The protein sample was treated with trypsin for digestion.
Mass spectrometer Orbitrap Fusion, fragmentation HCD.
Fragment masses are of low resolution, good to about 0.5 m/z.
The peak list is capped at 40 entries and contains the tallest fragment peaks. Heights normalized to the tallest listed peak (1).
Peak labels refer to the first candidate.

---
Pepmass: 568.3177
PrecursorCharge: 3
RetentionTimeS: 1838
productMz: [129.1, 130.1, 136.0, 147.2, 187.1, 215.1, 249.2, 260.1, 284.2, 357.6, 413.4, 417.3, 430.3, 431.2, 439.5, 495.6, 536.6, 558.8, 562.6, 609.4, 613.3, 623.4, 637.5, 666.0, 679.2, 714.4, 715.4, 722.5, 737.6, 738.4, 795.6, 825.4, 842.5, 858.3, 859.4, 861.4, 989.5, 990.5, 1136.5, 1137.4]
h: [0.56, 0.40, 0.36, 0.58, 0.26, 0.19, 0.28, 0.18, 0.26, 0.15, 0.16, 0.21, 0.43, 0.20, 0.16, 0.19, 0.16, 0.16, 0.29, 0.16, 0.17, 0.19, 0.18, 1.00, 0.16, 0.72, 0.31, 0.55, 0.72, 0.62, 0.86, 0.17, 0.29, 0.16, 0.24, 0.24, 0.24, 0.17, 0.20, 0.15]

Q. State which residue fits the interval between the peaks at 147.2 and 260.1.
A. Observed 112.9, residue mass 113.1, matched to leucine or isoleucine (L/I).

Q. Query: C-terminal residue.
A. K, that is, lysine.

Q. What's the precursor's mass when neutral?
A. 1701.931 Da, obtained as 3 × (m/z − 1.00728).

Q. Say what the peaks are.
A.
  666.0 b11(2+)
  795.6 y13(2+)
  714.4 y6 or b6
  147.2 y1
  129.1 y1-H2O
  722.5 b12(2+)
  430.3 y4
  842.5 y7
  562.6 p-H2O(3+)
  284.2 y5(2+)
  187.1 a2 or y3(2+)
  989.5 y8 or b8
  861.4 b7
  1136.5 b9
  215.1 b2
  495.6 y8(2+) or b8(2+)
  637.5 b10(2+)
  260.1 y2
  825.4 y7-NH3
  613.3 b5
  1137.4 b9+i
  357.6 b6(2+) or y6(2+)

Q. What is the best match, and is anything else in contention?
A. LTNRQTFQFHGILK [very strong]

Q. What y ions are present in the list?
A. y1, y2, y4, y5, y7 and y13.